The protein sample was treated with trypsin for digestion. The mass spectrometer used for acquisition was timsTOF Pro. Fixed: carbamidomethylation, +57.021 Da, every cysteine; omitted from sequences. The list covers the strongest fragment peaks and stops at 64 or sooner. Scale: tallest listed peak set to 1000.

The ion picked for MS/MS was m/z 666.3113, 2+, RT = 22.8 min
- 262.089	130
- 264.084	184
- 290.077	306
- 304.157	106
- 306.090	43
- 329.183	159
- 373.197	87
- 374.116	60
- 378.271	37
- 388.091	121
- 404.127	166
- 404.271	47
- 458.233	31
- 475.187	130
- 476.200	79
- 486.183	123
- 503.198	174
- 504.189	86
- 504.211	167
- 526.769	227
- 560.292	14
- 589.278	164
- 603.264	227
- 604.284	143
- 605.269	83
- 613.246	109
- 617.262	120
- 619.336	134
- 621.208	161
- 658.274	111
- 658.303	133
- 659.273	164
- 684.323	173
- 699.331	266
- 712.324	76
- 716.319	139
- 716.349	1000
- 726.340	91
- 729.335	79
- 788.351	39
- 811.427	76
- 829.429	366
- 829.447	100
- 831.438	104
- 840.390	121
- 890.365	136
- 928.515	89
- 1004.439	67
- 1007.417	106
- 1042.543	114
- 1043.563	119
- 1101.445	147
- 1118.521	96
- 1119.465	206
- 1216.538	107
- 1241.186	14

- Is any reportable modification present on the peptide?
  The answer is no.

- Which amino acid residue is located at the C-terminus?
  R (arginine).

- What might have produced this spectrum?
  CENVLLSPDER (99%)

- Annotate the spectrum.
  262.089 a2, 290.077 b2, 304.157 y2, 404.127 b3, 503.198 b4, 603.264 y5, 699.331 y6-17, 712.324 b6-17, 716.349 y6, 811.427 y7-18, 829.447 y7, 928.515 y8, 1042.543 y9

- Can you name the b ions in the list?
  b2, b3 and b4.